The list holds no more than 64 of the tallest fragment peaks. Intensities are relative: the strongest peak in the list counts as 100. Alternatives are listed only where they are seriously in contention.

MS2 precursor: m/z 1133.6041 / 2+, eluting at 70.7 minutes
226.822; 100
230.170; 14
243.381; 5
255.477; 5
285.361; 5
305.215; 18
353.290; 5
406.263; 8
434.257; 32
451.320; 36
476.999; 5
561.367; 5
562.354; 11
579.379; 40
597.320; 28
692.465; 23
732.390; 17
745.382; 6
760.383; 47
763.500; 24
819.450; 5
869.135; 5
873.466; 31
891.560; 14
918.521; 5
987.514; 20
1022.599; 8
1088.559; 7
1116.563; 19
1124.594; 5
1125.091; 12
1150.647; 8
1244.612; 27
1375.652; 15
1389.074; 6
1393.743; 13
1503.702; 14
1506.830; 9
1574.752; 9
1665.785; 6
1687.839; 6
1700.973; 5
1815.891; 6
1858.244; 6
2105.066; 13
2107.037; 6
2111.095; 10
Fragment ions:
b3 760.383
y2 579.379
y1 451.320
b1 434.257
b4 873.466
b2 597.320
b7 1244.612
y4 763.500
y3 692.465
b5 987.514
b6 1116.563
cleaved tag 305.215
a3 732.390
b8 1375.652
y5 891.560
b9 1503.702
y9 1393.743
precursor-NH3++ 1125.091
y2-NH3 562.354
b10 1574.752
y10 1506.830
y6 1022.599
a1 406.263
a6 1088.559
b11 1687.839
b12 1815.891
precursor-H2O++ 1124.594
y2-H2O 561.367
ID: (tmtpro)-EYYLNEQMQAIQK(tmtpro) 99%
Mods: a TMTpro tag on the N-terminus and a TMTpro tag on K13 | Molecular formula: C89[13C]14H162N20[15N]4O30S | Matched intensity: 70% | Bonds covered: 12 of 12 | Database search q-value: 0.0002 | Species: Bdellovibrio bacteriovorus | Residues the ladder does not order: none

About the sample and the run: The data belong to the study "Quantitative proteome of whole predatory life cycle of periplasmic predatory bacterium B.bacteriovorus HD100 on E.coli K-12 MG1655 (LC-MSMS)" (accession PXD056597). In terms of species, the sample is from Bdellovibrio bacteriovorus HD100. The sample: strain: HD100 and K-12 MG1655; material: cell pellet; genotype: wild type; medium: Ca/HEPES buffer. Enzyme used for proteolysis: trypsin. The mass spectrometer was Orbitrap Fusion Lumos.